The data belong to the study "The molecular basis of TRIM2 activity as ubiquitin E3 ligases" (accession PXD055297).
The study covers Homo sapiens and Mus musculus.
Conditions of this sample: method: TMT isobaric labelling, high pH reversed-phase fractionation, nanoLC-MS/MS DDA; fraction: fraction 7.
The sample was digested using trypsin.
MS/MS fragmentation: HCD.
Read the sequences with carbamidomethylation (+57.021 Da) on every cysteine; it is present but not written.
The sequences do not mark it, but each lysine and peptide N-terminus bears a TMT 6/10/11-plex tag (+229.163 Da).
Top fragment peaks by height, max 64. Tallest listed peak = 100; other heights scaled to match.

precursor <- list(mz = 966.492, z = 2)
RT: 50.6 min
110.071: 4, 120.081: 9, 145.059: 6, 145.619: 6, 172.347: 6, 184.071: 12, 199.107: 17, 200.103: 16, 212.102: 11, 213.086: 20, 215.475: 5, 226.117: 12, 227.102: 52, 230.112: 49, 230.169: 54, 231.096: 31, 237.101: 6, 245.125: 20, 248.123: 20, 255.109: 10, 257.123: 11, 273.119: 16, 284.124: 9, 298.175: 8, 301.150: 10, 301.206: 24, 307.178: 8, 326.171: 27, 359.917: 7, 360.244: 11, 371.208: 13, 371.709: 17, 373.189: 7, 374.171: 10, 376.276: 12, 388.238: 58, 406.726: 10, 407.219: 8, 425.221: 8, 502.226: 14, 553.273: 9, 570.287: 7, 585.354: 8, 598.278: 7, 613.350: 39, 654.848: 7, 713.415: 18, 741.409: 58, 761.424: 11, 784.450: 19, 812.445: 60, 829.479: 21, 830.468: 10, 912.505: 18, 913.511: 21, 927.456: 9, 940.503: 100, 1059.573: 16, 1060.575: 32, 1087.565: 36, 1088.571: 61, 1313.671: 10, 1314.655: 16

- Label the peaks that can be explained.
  {"y2 +QT": 248.123, "b1 +A": 301.206, "b2 +S": 388.238, "b4 +PQ": 613.350, "b5 +Q": 741.409, "b6 +A": 812.445, "b7 +Q": 940.503, "b8 +F": 1087.565, "b10 +PE": 1313.671, "y2-H2O": 230.112, "y2-NH3": 231.096, "y3-H2O": 301.150, "y6-H2O": 502.226, "a2": 360.244, "a4": 585.354, "a5": 713.415, "a6": 784.450, "a7": 912.505, "a8": 1059.573, "int. GS": 145.059, "int. PE-CO": 199.107, "int. QA": 200.103, "int. PQ": 226.117, "int. PE": 227.102, "int. QQ": 257.123, "int. GSGA": 273.119, "int. PEV": 326.171, "int. QFP": 373.189, "int. FPE": 374.171, "int. PQQAQ": 553.273, "immonium F": 120.081, "whole tag": 230.169, "a7 iso1": 913.511}

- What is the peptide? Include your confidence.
  ASPQQAQFPEVGSGAQT
Confidence in the match: high, 90%
Other contenders: none

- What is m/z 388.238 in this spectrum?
  The peak at m/z 388.238 is b2: the first 2 residues (AS), charge 1+.

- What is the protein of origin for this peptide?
  Isoform 2 of Probable thioesterase PNKD (Pnkd, Q69ZP3-2, Mus musculus), residues 126 to 142.

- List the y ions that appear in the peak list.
  y2.

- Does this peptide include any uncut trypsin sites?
  None.